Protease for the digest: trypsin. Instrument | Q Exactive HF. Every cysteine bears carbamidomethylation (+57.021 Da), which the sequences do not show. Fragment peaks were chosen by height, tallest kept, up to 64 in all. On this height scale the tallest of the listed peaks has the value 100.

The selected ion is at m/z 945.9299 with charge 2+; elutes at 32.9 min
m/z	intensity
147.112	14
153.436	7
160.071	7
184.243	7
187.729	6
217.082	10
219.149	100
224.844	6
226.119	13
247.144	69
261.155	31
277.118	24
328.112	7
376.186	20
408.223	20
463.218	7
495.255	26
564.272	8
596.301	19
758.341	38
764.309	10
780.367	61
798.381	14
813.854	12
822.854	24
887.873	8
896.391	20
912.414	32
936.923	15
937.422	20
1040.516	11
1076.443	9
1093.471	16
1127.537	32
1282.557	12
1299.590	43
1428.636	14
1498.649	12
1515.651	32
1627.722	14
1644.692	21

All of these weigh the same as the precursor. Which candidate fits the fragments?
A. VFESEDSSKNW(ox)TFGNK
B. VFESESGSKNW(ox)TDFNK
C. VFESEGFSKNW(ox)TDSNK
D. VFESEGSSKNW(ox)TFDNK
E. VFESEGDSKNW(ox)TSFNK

Option E. b and y ion matches: 12 for A, 13 for B, 13 for C, 12 for D and 22 for E.

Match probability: 90%
Fragment ions: 147.112: y1; 261.155: y2; 408.223: y3; 495.255: y4; 596.301: y5; 798.381: y6; 912.414: y7; 1040.516: y8; 1127.537: y9; 564.272: y9++; 1299.590: y11; 1428.636: y12; 1515.651: y13; 758.341: y13++; 1644.692: y14; 822.854: y14++; 896.391: y15++; 247.144: b2; 376.186: b3; 463.218: b4; 764.309: b7; 1093.471: b10; 780.367: y6-H2O; 1282.557: y11-NH3; 1498.649: y13-NH3; 813.854: y14-H2O++; 887.873: y15-NH3++; 1076.443: b10-NH3; 219.149: a2; 936.923: prec-H2O++; 937.422: prec-NH3++; 217.082: int ES; 277.118: int FE